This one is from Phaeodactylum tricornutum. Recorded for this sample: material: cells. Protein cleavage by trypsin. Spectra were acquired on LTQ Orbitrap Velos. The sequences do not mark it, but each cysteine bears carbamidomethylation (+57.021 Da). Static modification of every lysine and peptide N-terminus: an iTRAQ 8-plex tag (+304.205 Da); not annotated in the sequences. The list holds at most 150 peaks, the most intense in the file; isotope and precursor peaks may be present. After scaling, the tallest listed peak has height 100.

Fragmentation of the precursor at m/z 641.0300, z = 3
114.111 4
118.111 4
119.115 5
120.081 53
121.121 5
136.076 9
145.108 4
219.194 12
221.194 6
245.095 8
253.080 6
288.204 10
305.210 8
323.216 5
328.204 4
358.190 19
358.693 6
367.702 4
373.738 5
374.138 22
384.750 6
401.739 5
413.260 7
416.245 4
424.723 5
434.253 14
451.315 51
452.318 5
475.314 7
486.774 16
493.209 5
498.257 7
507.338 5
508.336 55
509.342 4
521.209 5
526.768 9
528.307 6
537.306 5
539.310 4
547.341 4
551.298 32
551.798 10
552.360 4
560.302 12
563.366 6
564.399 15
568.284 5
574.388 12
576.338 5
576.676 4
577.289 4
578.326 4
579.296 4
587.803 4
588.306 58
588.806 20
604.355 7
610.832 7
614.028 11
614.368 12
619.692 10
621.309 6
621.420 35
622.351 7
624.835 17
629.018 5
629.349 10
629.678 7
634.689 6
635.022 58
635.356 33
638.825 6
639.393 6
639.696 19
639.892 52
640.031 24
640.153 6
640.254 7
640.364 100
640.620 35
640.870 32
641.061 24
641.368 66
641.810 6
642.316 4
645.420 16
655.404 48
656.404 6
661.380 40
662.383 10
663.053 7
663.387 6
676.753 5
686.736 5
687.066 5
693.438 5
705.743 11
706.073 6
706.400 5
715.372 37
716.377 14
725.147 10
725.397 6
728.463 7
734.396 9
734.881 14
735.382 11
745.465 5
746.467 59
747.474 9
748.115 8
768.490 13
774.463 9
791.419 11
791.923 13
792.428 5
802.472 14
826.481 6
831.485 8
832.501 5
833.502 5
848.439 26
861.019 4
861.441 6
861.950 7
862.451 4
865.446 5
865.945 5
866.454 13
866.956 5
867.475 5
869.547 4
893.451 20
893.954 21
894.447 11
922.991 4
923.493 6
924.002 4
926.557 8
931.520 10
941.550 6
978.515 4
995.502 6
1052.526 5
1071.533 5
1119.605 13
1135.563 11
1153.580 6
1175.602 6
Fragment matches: 451.315 (y1 +K), 508.336 (y2 +G), 655.404 (y3 +F), 328.204 (y3 2+), 802.472 (y4 +F), 401.739 (y4 2+), 931.520 (y5 +E), 1175.602 (y7 +PM[Oxidation]), 588.306 (y7 2+), 638.825 (y8 2+ +T), 475.314 (b2 +GL), 574.388 (b3 +V), 645.420 (b4 +A), 746.467 (b5 +T), 1119.605 (b8 +PM[Oxidation]E), 579.296 (y7-H2O 2+), 715.372 (y10-NH3 2+), 728.463 (b5-H2O), 926.557 (b7-CH4SO), 619.692 (prec-CH4SO 3+), 635.022 (prec-H2O 3+), 374.138 (internal-PM[Oxidation]E), 305.210 (whole tag), 114.111 (reporter), 118.111 (reporter), 119.115 (reporter), 121.121 (reporter), 452.318 (y1 13C), 509.342 (y2 13C), 588.806 (y7 2+ 13C), 635.356 (prec-H2O 3+ 13C), 656.404 (y3 13C), 747.474 (b5 13C)
Top candidate: GLVATPM[Oxidation]EFFGK (confidence 99%)
Modifications: oxidation on M7
Mass error: +2.2 ppm
Source protein: Uncharacterized protein (PHATRDRAFT_43563, B7FSN4)
Residues: 190-201
Species: Phaeodactylum tricornutum
Neutral mass: 1920.068 Da